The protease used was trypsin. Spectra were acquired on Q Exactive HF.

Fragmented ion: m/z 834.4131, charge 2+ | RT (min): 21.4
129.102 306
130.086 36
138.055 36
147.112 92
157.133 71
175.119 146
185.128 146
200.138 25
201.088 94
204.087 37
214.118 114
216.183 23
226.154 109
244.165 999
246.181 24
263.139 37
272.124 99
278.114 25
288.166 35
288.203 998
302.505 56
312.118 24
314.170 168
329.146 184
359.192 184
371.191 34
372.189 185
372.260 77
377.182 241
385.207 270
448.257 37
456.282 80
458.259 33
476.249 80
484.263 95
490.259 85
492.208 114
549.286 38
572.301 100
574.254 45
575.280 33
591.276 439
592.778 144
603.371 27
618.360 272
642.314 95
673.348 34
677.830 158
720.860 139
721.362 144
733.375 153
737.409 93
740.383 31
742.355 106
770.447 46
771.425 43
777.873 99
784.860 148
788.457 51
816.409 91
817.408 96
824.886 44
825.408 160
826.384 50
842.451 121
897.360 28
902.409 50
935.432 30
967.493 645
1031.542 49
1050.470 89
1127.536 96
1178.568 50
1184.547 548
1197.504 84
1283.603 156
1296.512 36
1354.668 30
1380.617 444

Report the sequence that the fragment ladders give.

Precursor m/z = 834.4131, charge = 2+, neutral mass = 1666.812 Da.

y ions, from the C-terminus, starting at water plus a proton (19.018):
y1 175.119: +156.101 = R
y2 288.203: +113.084 = L/I
y4 490.259: +202.056 = a mass that would fit D + S
y5 618.360: +128.101 = K
y6 733.375: +115.015 = D
y8 967.493: +234.118 = a mass that would fit A + Y, or F + S, or H + P
y9 1127.536: +160.043 = C(+57.02)
y10 1184.547: +57.011 = G
y11 1283.603: +99.056 = V
Taking the last y ion from MH+ leaves 384.22 = a gap, not read here

b ladder as read from the N-terminus, with a proton (1.007) as the base:
b2 185.128: +184.121 = a mass that would fit A + L/I
b3 314.170: +129.042 = E
b4 385.207: +71.037 = A
b ion 935.432: +550.225 = a gap, not read here
b ion 1050.470: +115.038 = D
b ion 1178.568: +128.098 = K
b ion 1380.617: +202.049 = a mass that would fit D + S
From the last b ion to the whole peptide (MH+, less water): 269.19 = a mass that would fit L/I + R

What the steps support is <gap 184.121>EAVGC[Carbamidomethyl]<gap 234.118>DK<gap 202.049>LR; they leave the rest open. Mass does not tell L from I, so L stands for either.

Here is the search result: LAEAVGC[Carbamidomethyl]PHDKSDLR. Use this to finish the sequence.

Gap 184.121 -> LA (184.121)
Gap 234.118 -> PH (234.112)
Gap 202.049 -> SD (202.059)
The peptide's calculated mass is 1666.810 Da.

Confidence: 99%
Marked peaks: y1 +R at 175.12; y2 +L at 288.20; y4 +SD at 490.26; y5 +K at 618.36; y6 +D at 733.38; y8 +PH at 967.49; y9 +C[Carbamidomethyl] at 1127.54; y10 +G at 1184.55; y10^2 at 592.78; y11 +V at 1283.60; y11^2 at 642.31; y12 +A at 1354.67; y12^2 at 677.83; y13^2 +E at 742.36; y14^2 +A at 777.87; b2 +LA at 185.13; b3 +E at 314.17; b4 +A at 385.21; b9 at 935.43; b10 +D at 1050.47; b11 +K at 1178.57; b13 +SD at 1380.62; a2 at 157.13; parent-18^2 at 825.41; AE internal at 201.09; AEA internal at 272.12; AEAV internal at 371.19